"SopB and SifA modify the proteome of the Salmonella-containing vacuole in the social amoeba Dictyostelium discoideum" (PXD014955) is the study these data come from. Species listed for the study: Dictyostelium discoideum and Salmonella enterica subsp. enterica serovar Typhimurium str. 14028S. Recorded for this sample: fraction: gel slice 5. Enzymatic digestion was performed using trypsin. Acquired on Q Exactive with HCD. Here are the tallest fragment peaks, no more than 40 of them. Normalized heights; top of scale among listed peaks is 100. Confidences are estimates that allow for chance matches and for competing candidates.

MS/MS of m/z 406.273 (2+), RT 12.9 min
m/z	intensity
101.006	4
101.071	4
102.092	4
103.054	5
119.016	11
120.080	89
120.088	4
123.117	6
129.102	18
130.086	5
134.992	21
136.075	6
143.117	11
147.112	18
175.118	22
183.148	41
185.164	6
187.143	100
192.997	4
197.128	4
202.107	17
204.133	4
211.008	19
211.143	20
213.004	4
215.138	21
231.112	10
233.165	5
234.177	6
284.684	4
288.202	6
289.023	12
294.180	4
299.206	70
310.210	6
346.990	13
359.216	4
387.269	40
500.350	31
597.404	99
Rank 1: TLPIVLR
Est. probability: 95%
Chemical formula: C38H70N10O9; Explained intensity: 60%; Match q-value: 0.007; Organism: Dictyostelium discoideum; Neutral mass: 810.531 Da; Order not fixed by the main ion series: T1-L2
Peak assignments:
m/z 187.143: a2
m/z 597.404: y5
m/z 299.206: y5++
m/z 183.148: LP-CO internal
m/z 387.269: y3
m/z 500.350: y4
m/z 175.118: y1
m/z 215.138: b2
m/z 211.143: LP internal
m/z 310.210: PIV internal
m/z 288.202: y2
m/z 294.180: b3-H2O
m/z 197.128: b2-H2O